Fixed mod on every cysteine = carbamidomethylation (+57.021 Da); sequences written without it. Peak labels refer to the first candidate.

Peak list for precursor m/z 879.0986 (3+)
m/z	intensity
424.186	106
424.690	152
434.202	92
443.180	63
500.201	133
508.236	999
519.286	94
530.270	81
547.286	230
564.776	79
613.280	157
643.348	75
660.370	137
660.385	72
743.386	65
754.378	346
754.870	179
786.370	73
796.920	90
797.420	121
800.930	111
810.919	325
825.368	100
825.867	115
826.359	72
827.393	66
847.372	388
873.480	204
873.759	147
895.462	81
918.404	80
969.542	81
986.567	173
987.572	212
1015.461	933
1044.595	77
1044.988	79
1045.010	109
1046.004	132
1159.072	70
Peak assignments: 847.372 -> y8, 424.186 -> y8++, 918.404 -> y9 +A, 1015.461 -> y10 +P, 508.236 -> y10++, 564.776 -> y11++ +I, 825.368 -> y16++, 1045.010 -> y20++, 434.202 -> b4, 547.286 -> b5 +I, 660.370 -> b6 +I, 873.480 -> b8 +NV, 986.567 -> b9 +I, 643.348 -> b6-NH3, 969.542 -> b9-NH3, 825.867 -> y16++ iso1, 987.572 -> b9 iso1
Peptide: FTANIINVIGPETDIPAPDMNTGGR, carrying a sodium ion in place of a proton (+21.982 Da) at an undetermined site (toss-up, 40%); or none of these (toss-up, 60%)
Neutral mass: 2634.274 Da

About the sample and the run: The sample was taken from Candidatus Lokiarchaeum ossiferum. Experimental condition: material: formaldehyde-crosslinked cell lysate; treatment: IgG beads (control); extract: immunoprecipitation, on-bead digest. Protease: trypsin. Measured on timsTOF HT.